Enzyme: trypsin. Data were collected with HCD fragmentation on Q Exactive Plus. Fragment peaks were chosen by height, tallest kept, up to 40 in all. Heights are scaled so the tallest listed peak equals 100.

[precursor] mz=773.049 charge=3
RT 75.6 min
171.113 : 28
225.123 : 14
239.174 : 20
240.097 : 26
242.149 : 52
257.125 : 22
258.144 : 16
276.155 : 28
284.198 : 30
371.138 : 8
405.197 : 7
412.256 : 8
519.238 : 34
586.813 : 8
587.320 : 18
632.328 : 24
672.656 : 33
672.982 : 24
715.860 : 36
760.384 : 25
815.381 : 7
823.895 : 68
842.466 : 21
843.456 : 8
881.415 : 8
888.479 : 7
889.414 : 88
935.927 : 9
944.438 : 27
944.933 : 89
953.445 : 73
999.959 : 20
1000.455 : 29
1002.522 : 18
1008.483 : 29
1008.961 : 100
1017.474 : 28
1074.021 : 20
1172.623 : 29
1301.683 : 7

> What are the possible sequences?
GLIQQMTDEEGLNKQLNEEK
Confidence: 99%
Could also be: none close

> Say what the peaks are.
b2 at 171.113, int(IQ) at 242.149, int(QQ) at 257.125, y2-H2O at 258.144, y2 at 276.155, b3 at 284.198, y3 at 405.197, b4 at 412.256, y4 at 519.238, y10^2+ at 586.813, y5 at 632.328, y12^2+ at 715.860, y6 at 760.384, y14-NH3^2+ at 815.381, y14^2+ at 823.895, y7 at 888.479, y15^2+ at 889.414, y16-H2O^2+ at 944.438, y16-NH3^2+ at 944.933, y16^2+ at 953.445, y8 at 1002.522, y17-H2O^2+ at 1008.483, y17-NH3^2+ at 1008.961, y17^2+ at 1017.474, y18^2+ at 1074.021, y10 at 1172.623, y11 at 1301.683

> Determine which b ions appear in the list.
b2, b3 and b4.

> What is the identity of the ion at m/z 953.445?
At m/z 953.445: y16^2+, corresponding to the last 16 residues (QMTDEEGLNKQLNEEK), charge 2+.

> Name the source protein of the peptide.
Tyrosine--tRNA ligase 1 (tyrS1, P22326, Bacillus subtilis), residues 12 to 31.

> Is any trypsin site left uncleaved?
The sequence shows 1: after K14.